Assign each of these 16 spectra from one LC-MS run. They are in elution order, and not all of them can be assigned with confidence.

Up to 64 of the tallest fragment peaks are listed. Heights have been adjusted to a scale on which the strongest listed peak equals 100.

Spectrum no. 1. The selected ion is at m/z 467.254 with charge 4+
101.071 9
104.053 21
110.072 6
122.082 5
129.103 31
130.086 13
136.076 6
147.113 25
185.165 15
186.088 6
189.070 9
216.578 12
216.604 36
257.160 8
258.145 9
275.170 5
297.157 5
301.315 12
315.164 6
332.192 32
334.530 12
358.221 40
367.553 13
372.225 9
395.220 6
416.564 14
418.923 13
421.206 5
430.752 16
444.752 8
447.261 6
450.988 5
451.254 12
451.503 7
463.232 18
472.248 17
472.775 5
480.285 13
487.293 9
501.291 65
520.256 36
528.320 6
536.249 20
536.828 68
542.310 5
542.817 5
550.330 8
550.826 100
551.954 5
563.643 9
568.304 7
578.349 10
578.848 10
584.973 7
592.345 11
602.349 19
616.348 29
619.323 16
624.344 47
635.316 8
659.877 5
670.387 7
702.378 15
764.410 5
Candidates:
- IVGRPRHQGVM(+15.99)VGMGQK (99%)
Peptide ends: one end was not made by the enzyme
Fragment assignments: 101.07 [imm(Q)], 104.05 [imm(M)], 110.07 [imm(H)], 129.10 [y1-H2O], 130.09 [y1-NH3], 147.11 [y1], 185.17 [a2], 186.09 [int(QG)], 189.07 [int(GM)], 257.16 [y2-H2O], 258.15 [y2-NH3], 275.17 [y2], 315.16 [y3-NH3], 332.19 [y3], 334.53 [b9³⁺], 367.55 [b10³⁺], 416.56 [b11³⁺], 451.25 [p-CH4SO⁴⁺], 451.50 [p-CH4SO⁴⁺ iso1], 463.23 [y4], 501.29 [b9²⁺], 520.26 [y5], 542.31 [b10-NH3²⁺], 542.82 [b10-NH3²⁺ iso1], 550.83 [b10²⁺], 551.95 [y15³⁺], 584.97 [y16³⁺], 619.32 [y6], 624.34 [b11²⁺]

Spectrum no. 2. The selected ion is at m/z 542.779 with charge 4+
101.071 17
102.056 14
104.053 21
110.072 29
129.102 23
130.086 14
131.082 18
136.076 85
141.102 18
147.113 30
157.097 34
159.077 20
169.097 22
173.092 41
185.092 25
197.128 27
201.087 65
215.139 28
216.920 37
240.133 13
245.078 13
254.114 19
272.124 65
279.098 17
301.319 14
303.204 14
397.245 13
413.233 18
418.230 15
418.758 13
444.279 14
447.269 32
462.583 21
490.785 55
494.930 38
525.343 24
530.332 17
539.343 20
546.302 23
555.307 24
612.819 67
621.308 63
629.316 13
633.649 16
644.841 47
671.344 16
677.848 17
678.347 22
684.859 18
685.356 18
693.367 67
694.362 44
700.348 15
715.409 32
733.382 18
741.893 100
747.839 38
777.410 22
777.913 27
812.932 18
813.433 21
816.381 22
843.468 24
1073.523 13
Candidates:
- SPSAEAAAPPPGPRTRDNFTK as its M+1 isotope (90%)
Fragment assignments: 102.06 [imm(E)], 129.10 [y1-H2O], 130.09 [y1-NH3], 147.11 [y1], 157.10 [a2], 185.09 [b2], 240.13 [int(AAP)], 254.11 [b3-H2O], 272.12 [b3], 462.58 [y12³⁺], 494.93 [y13³⁺], 644.84 [y11²⁺], 684.86 [y12-NH3²⁺], 685.36 [y12-NH3²⁺ iso1], 693.37 [y12²⁺], 733.38 [y13-NH3²⁺], 741.89 [y13²⁺], 777.41 [y14²⁺], 777.91 [y14²⁺ iso1], 812.93 [y15²⁺], 813.43 [y15²⁺ iso1]

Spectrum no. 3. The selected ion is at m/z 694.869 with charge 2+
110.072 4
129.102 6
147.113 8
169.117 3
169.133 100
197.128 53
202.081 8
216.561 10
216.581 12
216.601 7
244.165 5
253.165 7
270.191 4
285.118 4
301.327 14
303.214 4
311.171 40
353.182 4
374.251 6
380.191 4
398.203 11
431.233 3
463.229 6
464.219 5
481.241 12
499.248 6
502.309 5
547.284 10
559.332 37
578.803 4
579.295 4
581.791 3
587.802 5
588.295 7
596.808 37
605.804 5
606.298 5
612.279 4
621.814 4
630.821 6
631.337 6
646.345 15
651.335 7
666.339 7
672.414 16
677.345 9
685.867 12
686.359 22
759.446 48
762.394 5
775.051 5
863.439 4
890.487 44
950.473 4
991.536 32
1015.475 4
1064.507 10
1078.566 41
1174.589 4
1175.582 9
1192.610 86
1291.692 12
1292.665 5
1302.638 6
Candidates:
- PVNSTMSIGQARK (99%)
Peptide ends: one end was not made by the enzyme
Fragment assignments: 129.10 [y1-H2O], 147.11 [y1], 169.13 [a2], 197.13 [b2], 202.08 [int(NS)], 303.21 [y2], 311.17 [b3], 374.25 [y3], 380.19 [b4-H2O], 398.20 [b4], 481.24 [b5-H2O], 499.25 [b5], 502.31 [y4], 559.33 [y5], 587.80 [y11-H2O²⁺], 588.30 [y11-NH3²⁺], 596.81 [y11²⁺], 612.28 [b6-H2O], 621.81 [b12²⁺], 646.35 [y12²⁺], 672.41 [y6], 685.87 [p-H2O²⁺], 686.36 [p-NH3²⁺], 759.45 [y7], 890.49 [y8], 991.54 [y9], 1078.57 [y10], 1174.59 [y11-H2O], 1175.58 [y11-NH3], 1192.61 [y11]

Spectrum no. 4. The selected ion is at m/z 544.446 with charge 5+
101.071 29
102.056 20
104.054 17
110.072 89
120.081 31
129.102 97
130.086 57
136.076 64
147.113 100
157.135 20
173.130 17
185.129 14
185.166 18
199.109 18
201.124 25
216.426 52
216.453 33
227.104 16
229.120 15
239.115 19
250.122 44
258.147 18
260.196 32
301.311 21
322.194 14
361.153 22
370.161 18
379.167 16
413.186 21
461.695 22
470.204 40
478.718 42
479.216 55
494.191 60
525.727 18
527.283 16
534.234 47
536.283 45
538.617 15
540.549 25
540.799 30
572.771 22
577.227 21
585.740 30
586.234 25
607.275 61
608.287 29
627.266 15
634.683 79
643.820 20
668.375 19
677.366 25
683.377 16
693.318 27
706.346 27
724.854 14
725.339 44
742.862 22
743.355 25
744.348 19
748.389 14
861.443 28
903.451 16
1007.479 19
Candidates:
- NHRESNSNQCVYAAHN(+0.98)SVVIDECK (95%)
Fragment assignments: 101.07 [imm(Q)], 102.06 [imm(E)], 110.07 [imm(H)], 129.10 [y1-H2O], 130.09 [y1-NH3], 136.08 [imm(Y)], 147.11 [y1], 201.12 [int(ID-CO)], 229.12 [int(ID)], 250.12 [y2], 361.15 [y3-H2O], 379.17 [y3], 413.19 [b7²⁺], 461.70 [b8-NH3²⁺], 470.20 [b8²⁺], 494.19 [y4], 525.73 [b9-NH3²⁺], 534.23 [b9²⁺], 572.77 [y10²⁺], 577.23 [b10-NH3²⁺], 585.74 [b10²⁺], 607.28 [y5], 608.29 [y11²⁺], 706.35 [y6], 725.34 [y13²⁺], 1007.48 [y9]

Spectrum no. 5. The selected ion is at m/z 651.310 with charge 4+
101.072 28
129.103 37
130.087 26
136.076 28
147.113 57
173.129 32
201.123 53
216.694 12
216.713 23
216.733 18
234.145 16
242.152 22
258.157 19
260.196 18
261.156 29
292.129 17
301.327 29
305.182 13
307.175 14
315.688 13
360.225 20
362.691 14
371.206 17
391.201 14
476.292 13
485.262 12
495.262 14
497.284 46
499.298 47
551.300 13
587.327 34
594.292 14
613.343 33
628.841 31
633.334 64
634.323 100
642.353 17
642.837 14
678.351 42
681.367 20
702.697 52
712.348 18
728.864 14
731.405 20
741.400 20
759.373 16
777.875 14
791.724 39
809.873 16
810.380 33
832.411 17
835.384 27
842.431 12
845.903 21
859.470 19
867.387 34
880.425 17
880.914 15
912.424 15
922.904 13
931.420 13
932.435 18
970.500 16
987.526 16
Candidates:
- TRLQNQQN(+0.98)GQRMYASM(+15.99)SDCLIK (99%)
Fragment assignments: 101.07 [imm(Q)], 129.10 [y1-H2O], 130.09 [y1-NH3], 136.08 [imm(Y)], 147.11 [y1], 258.16 [b2], 260.20 [y2], 307.18 [b5²⁺], 362.69 [b6-NH3²⁺], 371.21 [b6²⁺], 476.29 [y4], 499.30 [b4], 613.34 [b5], 678.35 [y6], 728.86 [b12²⁺], 741.40 [b6], 777.88 [y14-CH4SO²⁺], 809.87 [y14²⁺], 810.38 [b13²⁺], 835.38 [y15-CH4SO²⁺], 845.90 [b14²⁺], 867.39 [y15²⁺], 880.43 [b15-H2O²⁺], 880.91 [b15-NH3²⁺], 912.42 [y8], 922.90 [y16-NH3²⁺], 931.42 [y16²⁺]

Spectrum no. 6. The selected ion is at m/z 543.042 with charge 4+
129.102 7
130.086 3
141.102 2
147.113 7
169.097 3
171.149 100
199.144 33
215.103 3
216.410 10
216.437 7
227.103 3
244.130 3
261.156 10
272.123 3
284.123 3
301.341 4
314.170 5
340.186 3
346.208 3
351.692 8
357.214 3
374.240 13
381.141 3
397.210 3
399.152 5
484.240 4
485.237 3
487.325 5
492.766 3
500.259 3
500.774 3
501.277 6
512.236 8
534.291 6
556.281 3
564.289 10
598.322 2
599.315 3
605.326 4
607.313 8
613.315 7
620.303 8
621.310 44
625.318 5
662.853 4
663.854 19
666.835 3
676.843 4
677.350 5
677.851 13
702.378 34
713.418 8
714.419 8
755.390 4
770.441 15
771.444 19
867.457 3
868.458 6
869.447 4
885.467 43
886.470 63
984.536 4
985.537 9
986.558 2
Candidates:
- LW(+15.99)RDGRGAAQNIIPASTGAAK (35%)
Fragment assignments: 129.10 [y1-H2O], 130.09 [y1-NH3], 147.11 [y1], 346.21 [y4], 351.69 [y8²⁺], 485.24 [int(PASTGA)], 500.26 [b9²⁺], 534.29 [y6], 564.29 [b10²⁺], 605.33 [y7], 621.31 [b11²⁺], 677.85 [b12²⁺], 702.38 [y8]

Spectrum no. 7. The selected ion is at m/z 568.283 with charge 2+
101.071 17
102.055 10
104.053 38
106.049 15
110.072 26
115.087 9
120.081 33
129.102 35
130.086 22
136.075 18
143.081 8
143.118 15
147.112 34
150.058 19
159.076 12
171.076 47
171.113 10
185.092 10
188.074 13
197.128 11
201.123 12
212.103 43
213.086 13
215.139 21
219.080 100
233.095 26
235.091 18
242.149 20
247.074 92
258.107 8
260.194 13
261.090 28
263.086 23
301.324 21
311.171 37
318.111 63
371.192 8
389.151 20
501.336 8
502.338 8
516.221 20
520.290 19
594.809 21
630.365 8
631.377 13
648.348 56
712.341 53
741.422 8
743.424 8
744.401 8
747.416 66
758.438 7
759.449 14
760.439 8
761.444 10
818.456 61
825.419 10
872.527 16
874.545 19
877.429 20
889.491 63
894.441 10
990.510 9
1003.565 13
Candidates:
- DMAAVQRTLM (99%)
Peptide ends: one end was not made by the enzyme
Fragment assignments: 101.07 [imm(Q)], 104.05 [imm(M)], 150.06 [y1], 219.08 [a2], 242.15 [int(AAV)], 247.07 [b2], 318.11 [b3], 389.15 [b4], 520.29 [y4], 648.35 [y5], 747.42 [y6], 818.46 [y7], 889.49 [y8]

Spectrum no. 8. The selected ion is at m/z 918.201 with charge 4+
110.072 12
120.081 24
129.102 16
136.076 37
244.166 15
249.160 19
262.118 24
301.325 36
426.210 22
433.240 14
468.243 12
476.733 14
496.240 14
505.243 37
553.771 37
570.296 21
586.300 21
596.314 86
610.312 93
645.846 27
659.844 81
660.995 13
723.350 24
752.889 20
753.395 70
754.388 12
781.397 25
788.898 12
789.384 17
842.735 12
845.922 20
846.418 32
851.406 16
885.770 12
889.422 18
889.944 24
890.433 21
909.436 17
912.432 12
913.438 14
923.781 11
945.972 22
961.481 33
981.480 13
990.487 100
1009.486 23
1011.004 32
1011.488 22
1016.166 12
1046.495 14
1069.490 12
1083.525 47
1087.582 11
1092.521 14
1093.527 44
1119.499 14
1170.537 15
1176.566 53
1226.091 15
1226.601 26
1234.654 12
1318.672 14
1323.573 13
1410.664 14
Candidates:
- SGARVDHQTGPIVWGEPGTN(-17.03)GQHAFYQLIHQGTK (30%)
- SGARVDHQTGPIVWGEPGTNGQ(-17.03)HAFYQLIHQGTK (5%)
Fragment assignments, assuming the first: 110.07 [imm(H)], 120.08 [imm(F)], 129.10 [y1-H2O], 136.08 [imm(Y)], 426.21 [b8²⁺], 433.24 [y4], 476.73 [b9²⁺], 496.24 [b10-H2O²⁺], 505.24 [b10²⁺], 553.77 [b11²⁺], 570.30 [y5], 586.30 [b6], 610.31 [b12²⁺], 659.84 [b13²⁺], 723.35 [b7], 752.89 [b14²⁺], 781.40 [b15²⁺], 845.92 [b16²⁺], 846.42 [b16²⁺ iso1], 851.41 [b8], 913.44 [y16²⁺], 981.48 [y18-H2O²⁺], 990.49 [y18²⁺], 1009.49 [b10], 1046.50 [y19-NH3²⁺], 1083.53 [y20²⁺], 1087.58 [y9], 1176.57 [y21²⁺], 1226.09 [y22²⁺], 1226.60 [y22²⁺ iso1], 1234.65 [y10], 1318.67 [b13]

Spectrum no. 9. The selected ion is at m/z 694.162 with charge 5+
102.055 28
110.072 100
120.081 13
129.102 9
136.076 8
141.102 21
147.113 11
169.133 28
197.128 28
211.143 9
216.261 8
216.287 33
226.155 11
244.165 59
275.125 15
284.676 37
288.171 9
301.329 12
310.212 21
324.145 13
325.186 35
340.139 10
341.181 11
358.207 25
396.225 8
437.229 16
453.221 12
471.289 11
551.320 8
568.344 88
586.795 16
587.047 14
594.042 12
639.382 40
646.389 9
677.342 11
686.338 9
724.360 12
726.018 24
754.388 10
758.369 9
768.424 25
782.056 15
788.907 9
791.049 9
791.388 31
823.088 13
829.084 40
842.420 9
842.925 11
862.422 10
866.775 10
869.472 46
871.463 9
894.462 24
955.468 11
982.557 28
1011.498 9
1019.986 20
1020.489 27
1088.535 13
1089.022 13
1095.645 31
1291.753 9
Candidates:
- IW(+15.99)HHTFYNELRVAPEEHPVLLTEAPLNPK (35%)
- IWHH(+15.99)TFYNELRVAPEEHPVLLTEAPLNPK (20%)
- IWH(+15.99)HTFYNELRVAPEEHPVLLTEAPLNPK (10%)
Fragment assignments, assuming the first: 102.06 [imm(E)], 110.07 [imm(H)], 120.08 [imm(F)], 129.10 [y1-H2O], 136.08 [imm(Y)], 147.11 [y1], 169.13 [int(PV-CO)], 197.13 [int(PV)], 211.14 [int(PL)], 226.16 [y2-H2O], 244.17 [y2], 275.13 [int(HH)], 284.68 [y5²⁺], 288.17 [a2], 310.21 [int(PVL)], 325.19 [int(PLN)], 340.14 [int(W(+15.99)H)], 341.18 [y3-NH3], 358.21 [y3], 396.23 [int(APLN)], 453.22 [b3], 471.29 [y4], 551.32 [y5-NH3], 568.34 [y5], 639.38 [y6], 646.39 [y12²⁺], 726.02 [b17³⁺], 758.37 [b18³⁺], 768.42 [y7], 791.39 [b19³⁺], 829.08 [b20³⁺], 842.42 [b13²⁺], 842.93 [b13²⁺ iso1], 866.78 [b21³⁺], 869.47 [y8], 955.47 [b15²⁺], 982.56 [y9], 1019.99 [b16²⁺], 1020.49 [b16²⁺ iso1], 1088.54 [b17²⁺], 1095.65 [y10], 1291.75 [y12]

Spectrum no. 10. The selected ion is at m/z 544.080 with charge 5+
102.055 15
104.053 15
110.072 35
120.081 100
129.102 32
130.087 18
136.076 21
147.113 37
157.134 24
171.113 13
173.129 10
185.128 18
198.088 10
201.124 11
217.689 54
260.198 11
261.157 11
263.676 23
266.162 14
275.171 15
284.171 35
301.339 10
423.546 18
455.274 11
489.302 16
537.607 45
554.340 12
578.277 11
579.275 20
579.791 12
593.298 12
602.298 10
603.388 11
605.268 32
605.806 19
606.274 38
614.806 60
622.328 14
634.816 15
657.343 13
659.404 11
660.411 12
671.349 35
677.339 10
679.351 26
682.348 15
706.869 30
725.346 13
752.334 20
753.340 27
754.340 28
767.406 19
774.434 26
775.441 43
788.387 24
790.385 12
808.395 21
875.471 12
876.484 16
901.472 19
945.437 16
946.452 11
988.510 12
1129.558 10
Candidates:
- VQRAVCMLSNTTAIAEAW(+31.99)ARLDHK (80%)
Fragment assignments: 102.06 [imm(E)], 104.05 [imm(M)], 110.07 [imm(H)], 129.10 [y1-H2O], 130.09 [y1-NH3], 147.11 [y1], 266.16 [y2-H2O], 284.17 [y2], 455.27 [b4], 554.34 [b5], 593.30 [b11-H2O²⁺], 602.30 [b11²⁺], 605.81 [y10-H2O²⁺], 614.81 [y10²⁺], 657.34 [b6], 671.35 [y11²⁺], 706.87 [y12²⁺], 788.39 [b7], 901.47 [b8], 988.51 [b9]

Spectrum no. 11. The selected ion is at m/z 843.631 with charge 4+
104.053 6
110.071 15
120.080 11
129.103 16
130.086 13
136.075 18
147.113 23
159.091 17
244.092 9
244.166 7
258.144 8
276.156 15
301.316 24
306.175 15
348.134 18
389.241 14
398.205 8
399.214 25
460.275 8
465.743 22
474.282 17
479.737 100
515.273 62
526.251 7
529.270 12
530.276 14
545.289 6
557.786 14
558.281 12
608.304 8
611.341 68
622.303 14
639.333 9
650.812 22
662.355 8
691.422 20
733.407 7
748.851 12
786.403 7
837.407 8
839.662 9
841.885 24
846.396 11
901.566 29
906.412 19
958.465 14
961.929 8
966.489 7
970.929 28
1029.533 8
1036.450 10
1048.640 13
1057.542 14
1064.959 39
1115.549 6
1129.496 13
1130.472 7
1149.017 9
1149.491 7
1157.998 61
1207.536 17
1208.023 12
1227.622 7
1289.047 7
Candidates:
- RAFVHW(+15.99)YVGE(-18.01)GMEEGEFSEAREDMAALEK (80%)
Fragment assignments: 104.05 [imm(M)], 110.07 [imm(H)], 120.08 [imm(F)], 129.10 [y1-H2O], 130.09 [y1-NH3], 136.08 [imm(Y)], 147.11 [y1], 159.09 [imm(W)], 258.14 [y2-H2O], 276.16 [y2], 306.18 [b5²⁺], 389.24 [y3], 398.21 [b6-H2O²⁺], 460.28 [y4], 474.28 [b4], 479.74 [b7-H2O²⁺], 529.27 [b8-H2O²⁺], 557.79 [b9-H2O²⁺], 611.34 [b5], 622.30 [b10²⁺], 650.81 [b11²⁺], 662.36 [y6], 748.85 [y13²⁺], 841.89 [y15²⁺], 958.47 [b7-H2O], 961.93 [y17-H2O²⁺], 970.93 [y17²⁺], 1036.45 [y18²⁺], 1057.54 [b8-H2O], 1064.96 [y19²⁺], 1115.55 [b9-NH3]

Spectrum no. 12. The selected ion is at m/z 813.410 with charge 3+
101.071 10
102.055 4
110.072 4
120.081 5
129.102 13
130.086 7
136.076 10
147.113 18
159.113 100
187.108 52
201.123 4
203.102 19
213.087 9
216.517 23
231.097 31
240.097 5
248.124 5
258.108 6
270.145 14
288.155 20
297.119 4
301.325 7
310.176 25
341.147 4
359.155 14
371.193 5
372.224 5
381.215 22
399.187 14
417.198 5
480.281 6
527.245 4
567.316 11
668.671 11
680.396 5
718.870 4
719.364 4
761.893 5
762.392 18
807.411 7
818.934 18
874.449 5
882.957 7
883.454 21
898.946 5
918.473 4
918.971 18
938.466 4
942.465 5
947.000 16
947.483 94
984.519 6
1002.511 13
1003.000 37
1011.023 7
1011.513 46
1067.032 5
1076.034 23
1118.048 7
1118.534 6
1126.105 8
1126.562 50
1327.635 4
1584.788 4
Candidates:
- SVTEQGAELSNEERN(+0.98)LLSVAYK (50%)
- SVTEQGAELSN(+0.98)EERNLLSVAYK (45%)
Fragment assignments, assuming the first: 101.07 [imm(Q)], 102.06 [imm(E)], 129.10 [y1-H2O], 130.09 [y1-NH3], 136.08 [imm(Y)], 147.11 [y1], 159.11 [a2], 187.11 [b2], 201.12 [int(VT)], 203.10 [int(TE-CO)], 213.09 [int(TE-H2O)], 231.10 [int(TE)], 240.10 [int(EQ-H2O)], 258.11 [int(EQ)], 270.15 [b3-H2O], 288.16 [b3], 310.18 [y2], 341.15 [int(TEQ-H2O)], 359.16 [int(TEQ)], 371.19 [int(GAEL)], 381.22 [y3], 399.19 [b4-H2O], 417.20 [b4], 480.28 [y4], 527.25 [b5-H2O], 567.32 [y5], 680.40 [y6], 718.87 [y12²⁺], 762.39 [y13²⁺], 807.41 [p-H2O³⁺], 818.93 [y14²⁺], 874.45 [y15-H2O²⁺], 883.45 [y15²⁺], 918.97 [y16²⁺], 938.47 [y17-H2O²⁺], 947.48 [y17²⁺], 1002.51 [y18-H2O²⁺], 1003.00 [y18-NH3²⁺], 1011.51 [y18²⁺], 1067.03 [y19-H2O²⁺], 1076.03 [y19²⁺], 1118.05 [y20-NH3²⁺], 1126.56 [y20²⁺]

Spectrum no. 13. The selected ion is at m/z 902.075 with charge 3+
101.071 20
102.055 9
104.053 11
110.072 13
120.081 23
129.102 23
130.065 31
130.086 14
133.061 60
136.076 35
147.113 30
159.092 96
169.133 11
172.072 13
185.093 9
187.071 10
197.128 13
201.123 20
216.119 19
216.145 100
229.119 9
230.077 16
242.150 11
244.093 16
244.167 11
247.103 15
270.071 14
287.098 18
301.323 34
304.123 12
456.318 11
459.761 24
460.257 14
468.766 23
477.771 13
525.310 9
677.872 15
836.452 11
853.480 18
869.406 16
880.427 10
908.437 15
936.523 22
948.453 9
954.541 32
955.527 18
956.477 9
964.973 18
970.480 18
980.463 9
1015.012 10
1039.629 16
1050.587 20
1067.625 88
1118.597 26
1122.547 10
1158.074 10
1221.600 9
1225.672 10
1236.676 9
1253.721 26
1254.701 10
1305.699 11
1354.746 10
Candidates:
- QLLRDNLTLWTSDQQDDDGGEGNN (90%)
Peptide ends: one end was not made by the enzyme
Fragment assignments: 101.07 [a1], 102.06 [imm(E)], 133.06 [y1], 159.09 [imm(W)], 172.07 [int(GN)], 187.07 [int(GE)], 230.08 [y2-NH3], 242.15 [b2], 244.09 [int(DQ)], 247.10 [y2], 287.10 [y3-NH3], 304.12 [y3], 468.77 [b8-H2O²⁺], 477.77 [b8²⁺], 525.31 [b9-H2O²⁺], 677.87 [b11²⁺], 836.45 [b7-NH3], 853.48 [b7], 936.52 [b8-H2O], 954.54 [b8], 1039.63 [a9], 1050.59 [b9-NH3], 1067.63 [b9], 1236.68 [b10-NH3], 1253.72 [b10], 1354.75 [b11]

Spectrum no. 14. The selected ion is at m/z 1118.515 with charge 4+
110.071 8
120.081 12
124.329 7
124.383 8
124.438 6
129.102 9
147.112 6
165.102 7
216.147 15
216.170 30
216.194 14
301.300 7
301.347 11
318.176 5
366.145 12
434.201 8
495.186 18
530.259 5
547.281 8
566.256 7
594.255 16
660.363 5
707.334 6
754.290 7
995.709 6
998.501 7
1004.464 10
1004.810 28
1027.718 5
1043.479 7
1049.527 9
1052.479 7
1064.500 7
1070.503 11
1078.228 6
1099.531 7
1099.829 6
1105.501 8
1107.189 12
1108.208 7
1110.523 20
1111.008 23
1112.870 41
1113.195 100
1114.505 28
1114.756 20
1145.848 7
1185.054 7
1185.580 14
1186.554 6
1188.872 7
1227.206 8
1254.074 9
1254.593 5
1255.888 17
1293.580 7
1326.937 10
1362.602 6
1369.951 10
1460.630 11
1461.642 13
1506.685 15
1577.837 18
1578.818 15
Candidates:
- FW(+31.99)EVISDEHGIDPTGSYHGDSDLQLERINVYYNEAAGNK (40%)
Fragment assignments: 110.07 [imm(H)], 120.08 [imm(F)], 129.10 [y1-H2O], 147.11 [y1], 318.18 [y3], 366.15 [b2], 495.19 [b3], 566.26 [a4], 594.26 [b4], 707.33 [b5], 1004.46 [y27³⁺], 1099.53 [y30³⁺], 1110.52 [y10-H2O], 1185.05 [y21²⁺], 1460.63 [b12], 1461.64 [b12 iso1]

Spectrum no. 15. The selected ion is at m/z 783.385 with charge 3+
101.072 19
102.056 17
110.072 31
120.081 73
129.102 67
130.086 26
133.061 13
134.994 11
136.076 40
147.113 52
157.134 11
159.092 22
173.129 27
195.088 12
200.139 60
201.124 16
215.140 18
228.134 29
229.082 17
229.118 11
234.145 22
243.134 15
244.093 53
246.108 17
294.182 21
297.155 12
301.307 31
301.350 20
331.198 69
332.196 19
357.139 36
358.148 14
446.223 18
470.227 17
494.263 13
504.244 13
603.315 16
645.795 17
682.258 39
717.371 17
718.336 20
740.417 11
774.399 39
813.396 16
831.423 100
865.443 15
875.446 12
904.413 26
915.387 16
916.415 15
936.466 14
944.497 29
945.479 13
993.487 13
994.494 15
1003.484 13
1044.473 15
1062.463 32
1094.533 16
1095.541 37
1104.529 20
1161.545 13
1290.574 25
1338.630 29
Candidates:
- KPAAGCGGTGDFVELLGGTGLDPSK as its M+1 isotope (90%)
Fragment assignments: 102.06 [imm(E)], 120.08 [imm(F)], 129.10 [y1-H2O], 130.09 [y1-NH3], 147.11 [y1], 228.13 [int(LGG)], 234.15 [y2], 297.16 [int(PAAG)], 331.20 [y3], 446.22 [y4], 645.80 [b14²⁺], 717.37 [y7], 774.40 [y8], 813.40 [y9-H2O], 831.42 [y9], 915.39 [b11], 944.50 [y10], 1044.47 [b12-H2O], 1062.46 [b12], 1161.55 [b13], 1290.57 [b14]

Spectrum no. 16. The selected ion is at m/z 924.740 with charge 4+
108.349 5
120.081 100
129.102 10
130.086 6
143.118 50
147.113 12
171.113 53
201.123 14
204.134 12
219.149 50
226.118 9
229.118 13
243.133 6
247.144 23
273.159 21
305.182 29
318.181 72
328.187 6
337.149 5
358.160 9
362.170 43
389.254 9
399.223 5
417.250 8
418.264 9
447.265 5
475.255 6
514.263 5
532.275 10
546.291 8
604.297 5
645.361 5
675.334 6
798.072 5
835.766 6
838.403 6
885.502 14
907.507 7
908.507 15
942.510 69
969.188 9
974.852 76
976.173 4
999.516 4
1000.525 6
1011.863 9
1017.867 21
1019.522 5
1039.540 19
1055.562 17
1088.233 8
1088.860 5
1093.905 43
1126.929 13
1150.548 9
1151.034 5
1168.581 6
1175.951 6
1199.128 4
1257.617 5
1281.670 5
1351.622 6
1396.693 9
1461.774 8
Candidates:
- AVFVDLEPTVIDEIRN(+0.98)GPYRQLFHPEQLITGK (40%)
Fragment assignments: 120.08 [imm(F)], 129.10 [y1-H2O], 130.09 [y1-NH3], 143.12 [a2], 147.11 [y1], 171.11 [b2], 201.12 [y4-NH3²⁺], 204.13 [y2], 219.15 [int(VF-CO)], 229.12 [int(DL)], 243.13 [int(LE)], 247.14 [int(VF)], 305.18 [y3], 318.18 [b3], 328.19 [int(VDL)], 358.16 [int(DLE)], 362.17 [int(FVD)], 389.25 [a4], 417.25 [b4], 418.26 [y4], 475.26 [int(FVDL)], 514.26 [b5-H2O], 532.28 [b5], 645.36 [b6], 885.50 [y8], 942.51 [y16²⁺], 974.85 [y25³⁺], 1017.87 [y26³⁺], 1055.56 [y27³⁺], 1093.91 [y28³⁺], 1126.93 [y29³⁺], 1175.95 [y30³⁺], 1199.13 [y20²⁺], 1281.67 [b12-H2O], 1461.77 [y25²⁺]

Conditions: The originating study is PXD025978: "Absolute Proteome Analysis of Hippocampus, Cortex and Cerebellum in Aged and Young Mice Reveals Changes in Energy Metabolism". The biological source of the sample is Mus musculus. Brain regions lysed in SDS; MED FASP digestion with LysC then trypsin without cysteine alkylation; LC-MS/MS on Q Exactive HF; MaxQuant analysis with total protein approach quantification. Sample conditions: strain: C57BL/10J; extract: SDS lysate, MED FASP LysC and trypsin digest. Enzyme: trypsin. MS2 spectra: HCD, acquired on Q Exactive HF.